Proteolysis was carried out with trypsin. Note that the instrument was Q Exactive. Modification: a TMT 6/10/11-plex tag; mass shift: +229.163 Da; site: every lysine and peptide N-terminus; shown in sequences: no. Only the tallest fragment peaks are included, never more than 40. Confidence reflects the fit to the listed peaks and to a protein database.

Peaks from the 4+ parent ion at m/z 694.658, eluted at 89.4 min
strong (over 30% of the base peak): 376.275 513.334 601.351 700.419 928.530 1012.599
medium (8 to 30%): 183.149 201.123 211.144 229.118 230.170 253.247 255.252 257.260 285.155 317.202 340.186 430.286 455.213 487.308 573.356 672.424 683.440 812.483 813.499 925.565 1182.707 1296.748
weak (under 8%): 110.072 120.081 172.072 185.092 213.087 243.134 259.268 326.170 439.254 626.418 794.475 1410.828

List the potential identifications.
SLGNVIDPIEVINGISLEGLHK (99%)

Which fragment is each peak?
110.07 (imm. H) | 172.07 (int GN) | 183.15 (int PI-CO) | 185.09 (int DP-CO) | 201.12 (int IS) | 211.14 (int PI) | 213.09 (int DP) | 229.12 (int ID) | 230.17 (tag ion) | 243.13 (int IE) | 285.16 (int LGN) | 317.20 (b1) | 326.17 (int IDP) | 340.19 (int PIE) | 376.28 (y1) | 430.29 (b2) | 439.25 (int IDPI) | 455.21 (int DPIE) | 487.31 (b3) | 513.33 (y2) | 573.36 (a4) | 601.35 (b4) | 626.42 (y3) | 672.42 (a5) | 683.44 (y4) | 700.42 (b5) | 794.48 (y5-H2O) | 812.48 (y5) | 813.50 (b6) | 925.57 (y6) | 928.53 (b7) | 1012.60 (y7) | 1182.71 (y9) | 1296.75 (y10)

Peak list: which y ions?
y1, y2, y3, y4, y5, y6, y7, y9 and y10.

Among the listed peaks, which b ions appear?
b1, b2, b3, b4, b5, b6 and b7.

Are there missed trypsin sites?
Count: 0.

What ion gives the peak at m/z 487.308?
m/z: 487.308 | Ion: b3 | Description: the first 3 residues (SLG), charge 1+